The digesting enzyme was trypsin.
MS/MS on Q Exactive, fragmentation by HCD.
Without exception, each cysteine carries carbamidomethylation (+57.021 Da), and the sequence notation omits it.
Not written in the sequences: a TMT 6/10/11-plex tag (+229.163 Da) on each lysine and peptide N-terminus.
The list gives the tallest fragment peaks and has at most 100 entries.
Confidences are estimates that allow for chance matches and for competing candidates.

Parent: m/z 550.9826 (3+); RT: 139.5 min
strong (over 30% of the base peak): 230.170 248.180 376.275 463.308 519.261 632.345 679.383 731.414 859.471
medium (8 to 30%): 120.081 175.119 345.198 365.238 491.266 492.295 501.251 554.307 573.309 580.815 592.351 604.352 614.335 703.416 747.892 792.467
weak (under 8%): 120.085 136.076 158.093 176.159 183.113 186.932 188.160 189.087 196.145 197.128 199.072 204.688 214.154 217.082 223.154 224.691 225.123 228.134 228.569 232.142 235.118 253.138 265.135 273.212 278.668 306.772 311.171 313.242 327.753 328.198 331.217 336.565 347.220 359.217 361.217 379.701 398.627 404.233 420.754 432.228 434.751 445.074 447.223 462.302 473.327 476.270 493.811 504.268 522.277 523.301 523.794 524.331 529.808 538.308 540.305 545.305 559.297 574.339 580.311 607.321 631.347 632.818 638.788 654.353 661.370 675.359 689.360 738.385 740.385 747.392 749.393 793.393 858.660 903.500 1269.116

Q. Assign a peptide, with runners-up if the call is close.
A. DSSLVQLSESK
Certainty: very high

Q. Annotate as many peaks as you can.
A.
| m/z | ion |
|---|---|
| 632.345 | b4 |
| 463.308 | y2 |
| 679.383 | y4 |
| 230.170 | intact tag |
| 731.414 | b5 |
| 519.261 | b3 |
| 376.275 | y1 |
| 859.471 | b6 |
| 604.352 | a4 |
| 592.351 | y3 |
| 792.467 | y5 |
| 345.198 | b1 |
| 501.251 | b3-H2O |
| 491.266 | a3 |
| 614.335 | b4-H2O |
| 703.416 | a5 |
| 228.134 | internal VQ |
| 661.370 | y4-H2O |
| 574.339 | y3-H2O |
| 217.082 | internal SE |
| 432.228 | b2 |
| 903.500 | y6-NH3 |
| 199.072 | internal SE-H2O |
| 545.305 | p-NH3+++ |
| 189.087 | internal SE-CO |
| 404.233 | a2 |
| 223.154 | y2-H2O++ |

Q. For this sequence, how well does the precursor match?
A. The calculated value is m/z 550.9820, and the resulting error is +1.1 ppm.

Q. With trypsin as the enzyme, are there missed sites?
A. No site was missed.

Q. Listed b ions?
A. b1, b2, b3, b4, b5 and b6.

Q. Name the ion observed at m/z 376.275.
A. Peak m/z 376.275 -> y1: the last residue (K), charge 1+.